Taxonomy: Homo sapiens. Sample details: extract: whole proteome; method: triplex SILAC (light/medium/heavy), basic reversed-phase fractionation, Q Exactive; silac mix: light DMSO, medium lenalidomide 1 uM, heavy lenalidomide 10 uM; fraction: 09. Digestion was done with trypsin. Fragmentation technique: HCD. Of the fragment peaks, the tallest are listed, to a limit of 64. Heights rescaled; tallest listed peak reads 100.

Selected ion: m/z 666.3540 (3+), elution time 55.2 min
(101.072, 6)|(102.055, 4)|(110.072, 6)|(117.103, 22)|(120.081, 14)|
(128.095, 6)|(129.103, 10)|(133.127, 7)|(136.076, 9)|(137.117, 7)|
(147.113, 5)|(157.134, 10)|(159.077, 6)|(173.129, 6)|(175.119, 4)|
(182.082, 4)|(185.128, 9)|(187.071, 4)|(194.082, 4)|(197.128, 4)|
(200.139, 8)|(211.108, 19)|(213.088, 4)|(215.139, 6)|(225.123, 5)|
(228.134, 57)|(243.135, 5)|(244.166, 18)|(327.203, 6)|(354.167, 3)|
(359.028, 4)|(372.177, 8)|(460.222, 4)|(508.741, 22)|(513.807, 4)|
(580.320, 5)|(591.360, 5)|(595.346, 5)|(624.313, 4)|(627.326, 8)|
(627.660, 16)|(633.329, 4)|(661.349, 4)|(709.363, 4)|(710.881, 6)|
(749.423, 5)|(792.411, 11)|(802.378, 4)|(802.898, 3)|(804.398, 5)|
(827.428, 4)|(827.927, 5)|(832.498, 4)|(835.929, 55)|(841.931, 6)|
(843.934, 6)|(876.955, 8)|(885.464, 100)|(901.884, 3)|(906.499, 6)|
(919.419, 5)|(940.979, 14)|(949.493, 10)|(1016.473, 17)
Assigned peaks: 101.072 -> imm Q; 102.055 -> imm E; 136.076 -> imm Y; 175.119 -> y1; 200.139 -> a2; 211.108 -> b2-17; 228.134 -> b2; 327.203 -> b3; 580.320 -> y4; 633.329 -> y15^3; 661.349 -> y10^2; 709.363 -> y5; 710.881 -> y11^2; 792.411 -> y12^2; 835.929 -> y13^2; 876.955 -> y14-17^2; 885.464 -> y14^2; 940.979 -> y15-17^2; 949.493 -> y15^2
Best match: VQVSYVIRDEVEKYNR
Reliability: very strong, 99%
Theoretical neutral mass: 1996.0378 Da; Mass error: +1.2 ppm; Bonds covered: 9 of 15; Source protein: WD repeat-containing protein 48 (WDR48, Q8TAF3); Position in protein: 15-30; Organism: Homo sapiens; Precursor neutral mass: 1996.040 Da